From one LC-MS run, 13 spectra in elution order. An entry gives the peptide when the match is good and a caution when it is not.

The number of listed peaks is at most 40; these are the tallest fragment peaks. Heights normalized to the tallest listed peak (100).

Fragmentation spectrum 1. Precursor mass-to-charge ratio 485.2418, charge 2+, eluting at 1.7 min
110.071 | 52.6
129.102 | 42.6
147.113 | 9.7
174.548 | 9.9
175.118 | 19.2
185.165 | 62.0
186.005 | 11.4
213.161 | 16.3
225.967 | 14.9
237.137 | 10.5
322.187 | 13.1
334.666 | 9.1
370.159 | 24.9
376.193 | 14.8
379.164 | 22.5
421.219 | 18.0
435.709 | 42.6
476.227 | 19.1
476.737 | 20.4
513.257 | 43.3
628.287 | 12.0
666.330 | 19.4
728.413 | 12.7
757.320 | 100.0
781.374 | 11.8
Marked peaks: no assignments
Best match: unknown

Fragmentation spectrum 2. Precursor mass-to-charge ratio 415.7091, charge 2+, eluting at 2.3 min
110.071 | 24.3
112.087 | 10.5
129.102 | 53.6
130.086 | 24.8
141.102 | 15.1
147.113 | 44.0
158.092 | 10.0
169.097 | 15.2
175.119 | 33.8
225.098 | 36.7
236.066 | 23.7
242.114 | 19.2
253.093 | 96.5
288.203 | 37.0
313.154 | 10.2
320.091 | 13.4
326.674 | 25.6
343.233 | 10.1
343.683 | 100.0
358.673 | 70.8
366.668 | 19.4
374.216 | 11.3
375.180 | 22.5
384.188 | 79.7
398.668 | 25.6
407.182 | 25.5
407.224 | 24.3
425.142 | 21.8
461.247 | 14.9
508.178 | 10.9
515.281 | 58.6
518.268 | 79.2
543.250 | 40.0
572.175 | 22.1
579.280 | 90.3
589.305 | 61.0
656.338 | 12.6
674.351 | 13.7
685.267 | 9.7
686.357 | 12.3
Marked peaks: 343.683: y8++, 384.188: int(PAGSA), 518.268: y6+, 589.305: y7+, 175.119: y1+, 242.114: b3+, 461.247: y5+, 686.357: y8+, 374.216: y4+, 112.087: immonium R-NH3, 313.154: b4+, 158.092: y1-NH3+
Best match: SGPAGSAGAR - highly likely, 95%
Modifications: none
Molecular formula: C32H55N13O13
Calculated mass: 829.4042 Da

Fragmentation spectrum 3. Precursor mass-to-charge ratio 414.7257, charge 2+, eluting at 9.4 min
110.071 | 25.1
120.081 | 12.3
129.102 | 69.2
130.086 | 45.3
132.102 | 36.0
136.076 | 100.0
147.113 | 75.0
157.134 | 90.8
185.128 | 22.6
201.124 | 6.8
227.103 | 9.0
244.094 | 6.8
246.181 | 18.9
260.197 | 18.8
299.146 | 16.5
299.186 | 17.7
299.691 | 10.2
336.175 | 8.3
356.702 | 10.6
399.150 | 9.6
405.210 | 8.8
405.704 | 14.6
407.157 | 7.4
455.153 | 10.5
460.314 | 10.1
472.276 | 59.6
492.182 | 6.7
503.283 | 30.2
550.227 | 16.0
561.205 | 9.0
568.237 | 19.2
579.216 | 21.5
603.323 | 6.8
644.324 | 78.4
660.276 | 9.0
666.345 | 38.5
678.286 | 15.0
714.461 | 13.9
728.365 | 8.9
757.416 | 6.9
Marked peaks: 157.134: a2+, 644.324: y6+, 147.113: y1+, 129.102: y1-H2O+, 472.276: y4+, 130.086: y1-NH3+, 185.128: b2+, 246.181: y2+, 399.150: int(GDPE)
Best match: ALGDPEVK - highly likely, 90%
Modifications: none
Molecular formula: C36H61N9O13
Calculated mass: 827.4389 Da

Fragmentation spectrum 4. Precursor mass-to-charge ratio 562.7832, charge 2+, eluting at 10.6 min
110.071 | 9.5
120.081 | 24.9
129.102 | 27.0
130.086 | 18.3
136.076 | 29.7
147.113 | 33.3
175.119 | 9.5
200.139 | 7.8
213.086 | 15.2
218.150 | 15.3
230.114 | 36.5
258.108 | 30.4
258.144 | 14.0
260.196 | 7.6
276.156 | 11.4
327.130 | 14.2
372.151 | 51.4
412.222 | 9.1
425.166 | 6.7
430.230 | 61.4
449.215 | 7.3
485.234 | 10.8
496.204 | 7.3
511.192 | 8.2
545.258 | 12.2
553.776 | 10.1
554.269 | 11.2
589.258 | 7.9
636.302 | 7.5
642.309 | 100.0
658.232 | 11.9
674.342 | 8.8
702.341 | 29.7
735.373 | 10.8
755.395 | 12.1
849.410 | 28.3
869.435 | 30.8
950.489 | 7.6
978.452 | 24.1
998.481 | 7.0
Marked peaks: no assignments
Best match: unidentified

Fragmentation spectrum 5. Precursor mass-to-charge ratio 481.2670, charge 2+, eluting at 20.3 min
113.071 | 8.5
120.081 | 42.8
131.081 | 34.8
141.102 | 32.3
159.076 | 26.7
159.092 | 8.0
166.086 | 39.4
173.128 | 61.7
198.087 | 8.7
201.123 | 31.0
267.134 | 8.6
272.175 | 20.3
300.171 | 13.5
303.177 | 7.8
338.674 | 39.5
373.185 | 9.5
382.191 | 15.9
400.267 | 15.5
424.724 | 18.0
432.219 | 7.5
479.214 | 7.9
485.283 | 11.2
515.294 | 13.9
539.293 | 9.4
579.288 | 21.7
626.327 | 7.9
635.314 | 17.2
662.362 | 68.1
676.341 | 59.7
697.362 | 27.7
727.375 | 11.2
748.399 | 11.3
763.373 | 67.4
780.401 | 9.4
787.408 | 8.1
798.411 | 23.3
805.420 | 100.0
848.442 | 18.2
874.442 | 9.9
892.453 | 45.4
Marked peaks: 662.362: y5+, 120.081: immonium F, 272.175: y2+, 848.442: y6+, 424.724: y6++, 400.267: y3+, 515.294: y4+, 300.171: b2+, 787.408: b6+, 159.092: immonium W
Best match: IWFDKPR - highly likely, 95%
Modifications: none
Molecular formula: C47H68N12O10
Calculated mass: 960.5181 Da

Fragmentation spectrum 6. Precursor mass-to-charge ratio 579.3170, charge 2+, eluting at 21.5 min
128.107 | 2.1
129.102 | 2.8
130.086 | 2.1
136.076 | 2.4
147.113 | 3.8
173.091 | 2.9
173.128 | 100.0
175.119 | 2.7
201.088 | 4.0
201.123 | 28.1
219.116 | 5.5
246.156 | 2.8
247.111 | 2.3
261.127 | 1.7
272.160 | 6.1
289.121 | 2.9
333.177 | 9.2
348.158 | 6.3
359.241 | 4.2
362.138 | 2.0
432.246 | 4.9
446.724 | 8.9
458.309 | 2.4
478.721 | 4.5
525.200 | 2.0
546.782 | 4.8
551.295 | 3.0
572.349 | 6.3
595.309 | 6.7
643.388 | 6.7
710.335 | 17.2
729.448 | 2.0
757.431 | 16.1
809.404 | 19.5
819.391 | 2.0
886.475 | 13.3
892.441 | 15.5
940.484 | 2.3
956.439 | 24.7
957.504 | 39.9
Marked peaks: no assignments
Best match: no reliable match
Seems to contain ions of: SIM[+15.9949]VDYVGEK (2+), giving 147.113: y1+, 201.123: b2+, 333.177: y3+, 348.158: b3+, 432.246: y4+, 595.309: y5+, 710.335: y6+, 809.404: y7+, 956.439: y8+

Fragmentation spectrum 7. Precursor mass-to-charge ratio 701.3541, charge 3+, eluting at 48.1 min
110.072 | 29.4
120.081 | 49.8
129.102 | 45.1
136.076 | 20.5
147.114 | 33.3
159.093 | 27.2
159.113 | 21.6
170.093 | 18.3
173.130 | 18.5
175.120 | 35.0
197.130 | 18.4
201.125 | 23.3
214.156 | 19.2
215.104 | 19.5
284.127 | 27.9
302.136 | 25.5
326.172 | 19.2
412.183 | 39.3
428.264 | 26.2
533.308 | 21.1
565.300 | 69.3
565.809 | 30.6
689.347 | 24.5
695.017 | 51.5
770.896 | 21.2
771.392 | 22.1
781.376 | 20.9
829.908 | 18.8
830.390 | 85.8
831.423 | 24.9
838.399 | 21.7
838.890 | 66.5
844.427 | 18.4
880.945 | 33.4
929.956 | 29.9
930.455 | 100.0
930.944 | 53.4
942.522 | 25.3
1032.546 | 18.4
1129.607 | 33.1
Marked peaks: 565.300: y11++, 120.081: immonium F, 129.102: y1-H2O+, 412.183: int(PGEQ), 147.114: y1+, 1129.607: y11+, 284.127: b3-H2O+, 302.136: b3+, 771.392: y15++ 13C, 770.896: y15++, 215.104: b2+, 1032.546: y10+, 844.427: y16++
Best match: VDSIFPGEQPPSSM[+15.9949]SPAVLK - highly likely, 90%
Modifications: oxidation on M14
Molecular formula: C93H148N22O31S
Calculated mass: 2101.0402 Da

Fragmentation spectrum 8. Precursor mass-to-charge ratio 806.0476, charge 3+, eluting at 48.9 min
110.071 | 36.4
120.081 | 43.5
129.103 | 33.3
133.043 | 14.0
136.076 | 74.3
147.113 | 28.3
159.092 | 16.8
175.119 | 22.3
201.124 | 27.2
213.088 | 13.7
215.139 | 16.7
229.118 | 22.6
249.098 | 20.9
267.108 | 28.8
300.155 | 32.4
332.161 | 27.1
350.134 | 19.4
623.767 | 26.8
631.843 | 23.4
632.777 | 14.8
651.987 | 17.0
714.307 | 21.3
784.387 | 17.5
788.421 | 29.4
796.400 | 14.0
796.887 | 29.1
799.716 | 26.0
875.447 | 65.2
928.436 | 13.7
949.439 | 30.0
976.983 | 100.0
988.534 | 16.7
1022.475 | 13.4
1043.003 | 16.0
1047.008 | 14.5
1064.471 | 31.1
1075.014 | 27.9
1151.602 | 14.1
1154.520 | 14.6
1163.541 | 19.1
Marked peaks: no assignments
Best match: no reliable match

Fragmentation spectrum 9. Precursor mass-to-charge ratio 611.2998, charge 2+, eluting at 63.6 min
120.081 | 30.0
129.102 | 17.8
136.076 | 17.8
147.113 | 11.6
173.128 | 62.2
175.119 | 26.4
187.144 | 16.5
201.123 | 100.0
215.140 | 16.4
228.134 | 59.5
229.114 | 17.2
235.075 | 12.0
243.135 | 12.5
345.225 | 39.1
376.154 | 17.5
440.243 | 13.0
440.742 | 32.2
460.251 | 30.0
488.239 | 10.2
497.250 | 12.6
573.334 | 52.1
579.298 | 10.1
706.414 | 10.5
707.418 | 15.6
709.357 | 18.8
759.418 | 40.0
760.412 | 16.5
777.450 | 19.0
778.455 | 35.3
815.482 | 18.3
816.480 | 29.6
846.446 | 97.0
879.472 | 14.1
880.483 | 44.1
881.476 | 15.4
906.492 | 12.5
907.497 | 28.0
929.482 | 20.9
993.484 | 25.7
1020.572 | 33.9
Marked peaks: no assignments
Best match: no reliable match

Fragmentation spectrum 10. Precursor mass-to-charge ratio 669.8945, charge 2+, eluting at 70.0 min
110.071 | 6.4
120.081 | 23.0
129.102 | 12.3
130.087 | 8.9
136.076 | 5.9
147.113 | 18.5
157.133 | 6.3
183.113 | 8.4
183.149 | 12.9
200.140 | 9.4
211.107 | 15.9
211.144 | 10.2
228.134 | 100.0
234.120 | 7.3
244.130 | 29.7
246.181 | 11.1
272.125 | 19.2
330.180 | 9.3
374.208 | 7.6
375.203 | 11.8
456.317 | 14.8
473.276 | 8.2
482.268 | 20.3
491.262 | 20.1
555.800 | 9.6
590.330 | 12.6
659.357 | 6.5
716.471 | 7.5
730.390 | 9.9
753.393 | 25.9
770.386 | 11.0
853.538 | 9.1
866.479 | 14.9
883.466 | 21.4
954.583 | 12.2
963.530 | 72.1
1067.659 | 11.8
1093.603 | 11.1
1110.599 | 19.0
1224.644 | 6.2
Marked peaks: no assignments
Best match: not identified

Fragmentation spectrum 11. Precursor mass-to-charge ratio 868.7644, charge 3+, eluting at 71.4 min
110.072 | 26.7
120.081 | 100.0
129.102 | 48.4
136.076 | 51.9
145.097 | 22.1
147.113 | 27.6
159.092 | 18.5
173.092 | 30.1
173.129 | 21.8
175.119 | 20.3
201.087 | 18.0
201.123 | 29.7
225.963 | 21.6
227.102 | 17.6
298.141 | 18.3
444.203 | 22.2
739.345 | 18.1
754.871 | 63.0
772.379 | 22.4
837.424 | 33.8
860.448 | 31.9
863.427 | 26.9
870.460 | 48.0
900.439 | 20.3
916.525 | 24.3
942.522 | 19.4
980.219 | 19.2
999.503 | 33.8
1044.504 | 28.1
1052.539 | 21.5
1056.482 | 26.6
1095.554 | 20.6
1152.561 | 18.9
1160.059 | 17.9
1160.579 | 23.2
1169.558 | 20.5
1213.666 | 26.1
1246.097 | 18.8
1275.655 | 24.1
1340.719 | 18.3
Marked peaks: no assignments
Best match: no reliable match

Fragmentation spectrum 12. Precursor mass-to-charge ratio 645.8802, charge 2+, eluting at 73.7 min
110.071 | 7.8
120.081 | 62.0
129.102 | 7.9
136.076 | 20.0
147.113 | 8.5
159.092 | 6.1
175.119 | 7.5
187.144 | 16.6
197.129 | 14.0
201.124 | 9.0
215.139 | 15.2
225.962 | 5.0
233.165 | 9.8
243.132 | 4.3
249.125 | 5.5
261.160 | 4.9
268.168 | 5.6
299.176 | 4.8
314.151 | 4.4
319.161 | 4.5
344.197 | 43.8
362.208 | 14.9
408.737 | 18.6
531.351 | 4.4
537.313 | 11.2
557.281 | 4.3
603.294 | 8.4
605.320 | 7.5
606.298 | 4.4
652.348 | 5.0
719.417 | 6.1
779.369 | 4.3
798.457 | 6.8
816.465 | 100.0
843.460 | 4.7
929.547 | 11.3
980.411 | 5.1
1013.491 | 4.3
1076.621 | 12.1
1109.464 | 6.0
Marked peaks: 816.465: y8+, 120.081: immonium F, 344.197: b3-H2O+, 408.737: y8++, 187.144: a2+, 215.139: b2+, 362.208: b3+, 197.129: b2-H2O+, 1076.621: y10+, 929.547: y9+, 233.165: int(FL-CO), 147.113: y1+, 129.102: y1-H2O+, 798.457: y8-H2O+, 719.417: y7+, 268.168: int(LPG), 249.125: int(TF), 261.160: int(FL), 531.351: y5+
Best match: LTFLPGMLGTLK - highly likely, 95%
Modifications: none
Molecular formula: C61H103N13O15S
Calculated mass: 1289.7417 Da

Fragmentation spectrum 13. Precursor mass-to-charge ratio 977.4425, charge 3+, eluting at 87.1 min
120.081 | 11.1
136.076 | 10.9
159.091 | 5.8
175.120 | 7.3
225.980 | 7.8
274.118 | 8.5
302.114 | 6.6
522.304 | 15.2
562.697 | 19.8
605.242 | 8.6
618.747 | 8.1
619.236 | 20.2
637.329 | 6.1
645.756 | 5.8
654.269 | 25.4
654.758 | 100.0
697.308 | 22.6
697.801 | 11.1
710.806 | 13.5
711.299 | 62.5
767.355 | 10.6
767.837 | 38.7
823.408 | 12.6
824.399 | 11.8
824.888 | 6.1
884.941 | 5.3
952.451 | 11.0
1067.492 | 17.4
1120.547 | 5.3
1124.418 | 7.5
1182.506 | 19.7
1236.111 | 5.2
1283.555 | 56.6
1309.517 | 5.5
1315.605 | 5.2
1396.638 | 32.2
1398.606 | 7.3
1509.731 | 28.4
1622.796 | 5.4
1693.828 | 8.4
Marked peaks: no assignments
Best match: none found

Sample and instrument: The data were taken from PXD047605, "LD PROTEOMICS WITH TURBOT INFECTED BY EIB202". The material is from Scophthalmus maximus. Experimental condition: material: liver lipid droplets; time: 48 hours post-injection; treatment: PBS injection (control). The digesting enzyme was trypsin. Instrument used: Q Exactive HF. Fragmentation used: HCD.